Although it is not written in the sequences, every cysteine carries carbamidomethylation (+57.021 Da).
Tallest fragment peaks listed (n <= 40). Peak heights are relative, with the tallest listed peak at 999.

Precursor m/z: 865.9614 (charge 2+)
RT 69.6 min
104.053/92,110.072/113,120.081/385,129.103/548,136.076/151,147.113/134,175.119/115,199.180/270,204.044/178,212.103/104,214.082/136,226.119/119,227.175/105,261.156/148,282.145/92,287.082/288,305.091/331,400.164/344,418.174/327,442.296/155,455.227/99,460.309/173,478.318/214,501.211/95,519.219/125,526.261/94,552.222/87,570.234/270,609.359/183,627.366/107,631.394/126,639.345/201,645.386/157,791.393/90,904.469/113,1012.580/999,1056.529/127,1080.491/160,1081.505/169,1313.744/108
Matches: {"[+43.0058]-CTLTSIPQTQALLNK": "almost certain, 99%"}
Chemical formula: C73H127N21O25S
Calculated mass: 1729.9033 Da
Error: +2.9 ppm
Explained intensity: 51%
Source protein: Protein transport protein Sec24A (SEC24A, O95486)
Location: 388-402
Organism: Homo sapiens
Precursor neutral mass: 1729.908 Da
Stretches of unproven order: S5-I6, P7-L13
Fragment ions:
- 1012.580: y9
- 129.103: y1-H2O
- 400.164: b3-H2O
- 305.091: b2
- 418.174: b3
- 287.082: b2-H2O
- 639.345: int(PQTQAL)
- 204.044: b1
- 261.156: y2
- 147.113: y1
- 519.219: b4
- 1313.744: y12
- 455.227: int(PQTQ)
- 501.211: b4-H2O
- 526.261: int(PQTQA)

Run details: Organism(s): Homo sapiens. Sample details: material: liver tissue; method: LC-MS/MS, Q Exactive HF. The enzyme used for digestion was trypsin. Fragmentation: HCD.